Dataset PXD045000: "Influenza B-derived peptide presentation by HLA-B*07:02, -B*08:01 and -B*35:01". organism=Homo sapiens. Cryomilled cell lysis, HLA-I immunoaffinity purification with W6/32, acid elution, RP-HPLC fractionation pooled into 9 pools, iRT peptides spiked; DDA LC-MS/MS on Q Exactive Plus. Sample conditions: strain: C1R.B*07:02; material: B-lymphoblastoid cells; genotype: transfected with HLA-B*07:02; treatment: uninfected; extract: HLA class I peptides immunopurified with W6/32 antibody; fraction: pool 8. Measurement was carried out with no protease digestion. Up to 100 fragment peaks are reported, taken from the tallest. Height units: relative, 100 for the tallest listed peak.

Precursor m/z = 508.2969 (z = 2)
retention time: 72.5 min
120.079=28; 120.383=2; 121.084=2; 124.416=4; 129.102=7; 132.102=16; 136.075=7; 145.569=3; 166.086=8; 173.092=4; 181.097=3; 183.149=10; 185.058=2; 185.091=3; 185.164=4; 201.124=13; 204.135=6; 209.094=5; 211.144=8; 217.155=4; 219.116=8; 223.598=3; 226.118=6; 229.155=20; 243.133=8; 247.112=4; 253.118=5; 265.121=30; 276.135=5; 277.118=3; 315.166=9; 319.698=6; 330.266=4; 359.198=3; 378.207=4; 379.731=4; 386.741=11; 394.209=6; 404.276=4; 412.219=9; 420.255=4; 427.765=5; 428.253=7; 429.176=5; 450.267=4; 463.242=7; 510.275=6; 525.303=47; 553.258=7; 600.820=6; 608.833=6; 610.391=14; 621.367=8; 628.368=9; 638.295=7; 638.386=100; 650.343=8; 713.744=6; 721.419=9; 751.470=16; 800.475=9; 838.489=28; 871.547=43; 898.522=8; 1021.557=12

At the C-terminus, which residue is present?
Valine, V.

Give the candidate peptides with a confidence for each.
IPISNILM(+15.99)V, firm, 99%

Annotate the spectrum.
ion	m/z
a2	183.149
y2-CH4SO	201.124
b2	211.144
y2-H2O	247.112
y2	265.121
int. ISN	315.166
y3	378.207
int. PISN	412.219
int. ISNI	428.253
b5	525.303
a6	610.391
b6-NH3	621.367
y6-CH4SO	628.368
b6	638.386
b7	751.470

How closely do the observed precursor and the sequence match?
Against the calculated m/z of 508.2965, the error is +0.9 ppm.